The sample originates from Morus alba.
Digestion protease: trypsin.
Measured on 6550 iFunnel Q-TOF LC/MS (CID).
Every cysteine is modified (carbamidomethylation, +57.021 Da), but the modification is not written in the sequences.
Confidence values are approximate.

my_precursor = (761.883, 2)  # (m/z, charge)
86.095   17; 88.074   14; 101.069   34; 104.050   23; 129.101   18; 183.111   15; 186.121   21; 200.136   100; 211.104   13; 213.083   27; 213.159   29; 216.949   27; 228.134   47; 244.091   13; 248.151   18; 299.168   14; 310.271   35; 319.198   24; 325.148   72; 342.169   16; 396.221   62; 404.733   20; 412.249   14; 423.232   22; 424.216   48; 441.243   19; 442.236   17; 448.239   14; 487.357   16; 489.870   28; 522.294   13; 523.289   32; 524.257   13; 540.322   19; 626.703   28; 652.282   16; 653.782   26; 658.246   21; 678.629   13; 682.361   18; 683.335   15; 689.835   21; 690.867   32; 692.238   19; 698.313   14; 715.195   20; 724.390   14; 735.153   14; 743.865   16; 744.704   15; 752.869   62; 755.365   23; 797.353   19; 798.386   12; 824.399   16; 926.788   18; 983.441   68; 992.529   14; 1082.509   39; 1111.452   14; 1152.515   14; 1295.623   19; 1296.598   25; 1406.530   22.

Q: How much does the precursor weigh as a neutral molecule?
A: The neutral mass is 1521.751 Da, from (m/z − 1.00728) × 2.

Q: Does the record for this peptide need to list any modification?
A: No modifications to list.

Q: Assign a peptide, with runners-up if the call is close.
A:
* QVNVVWDAYEATK, 99%

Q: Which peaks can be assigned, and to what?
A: 101.07 a1 | 129.10 y1-H2O | 200.14 a2 | 211.10 b2-NH3 | 228.13 b2 | 319.20 y3 | 325.15 b3-NH3 | 423.23 b4-H2O | 424.22 b4-NH3 | 441.24 b4 | 448.24 y4 | 522.29 b5-H2O | 523.29 b5-NH3 | 752.87 precursor-H2O²⁺ | 797.35 y7 | 824.40 b7-NH3 | 983.44 y8 | 1082.51 y9 | 1295.62 y11

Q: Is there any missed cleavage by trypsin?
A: Missed sites: 0.

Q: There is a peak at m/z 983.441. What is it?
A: m/z 983.441 is due to y8, that is, the last 8 residues (WDAYEATK), charge 1+.

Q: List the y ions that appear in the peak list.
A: y3, y4, y7, y8, y9 and y11.

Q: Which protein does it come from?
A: UDP-glucose 6-dehydrogenase (L484_021004, W9R4P1, Morus notabilis), residues 399 to 411.